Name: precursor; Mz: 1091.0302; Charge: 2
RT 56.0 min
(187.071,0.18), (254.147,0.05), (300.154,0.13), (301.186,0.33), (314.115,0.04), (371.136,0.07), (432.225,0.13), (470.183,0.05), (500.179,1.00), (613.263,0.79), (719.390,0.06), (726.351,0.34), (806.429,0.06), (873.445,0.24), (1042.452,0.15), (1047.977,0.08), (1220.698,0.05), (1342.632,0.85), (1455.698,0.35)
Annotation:
301.186,y3+ +PGK
432.225,y4+ +M
873.445,y9+
1342.632,y13+
1455.698,y14+ +L
314.115,b3+ +C[Pyro-carbamidomethyl]GL
371.136,b4+ +G
500.179,b5+ +E
613.263,b6+ +L
726.351,b7+ +I
187.071,internal GE
300.154,internal LGE
470.183,internal PENE
Leading candidate: C[Pyro-carbamidomethyl]GLGELILPENEPGSSIMPGK (0.70) or anything else (0.30)

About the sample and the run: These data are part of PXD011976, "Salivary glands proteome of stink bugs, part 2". Species of origin: Nezara viridula. Experimental condition: material: salivary glands; sex and stage: mature female; extract: soluble protein extract, trypsin digest. Protease: trypsin. MS used: Q Exactive Plus.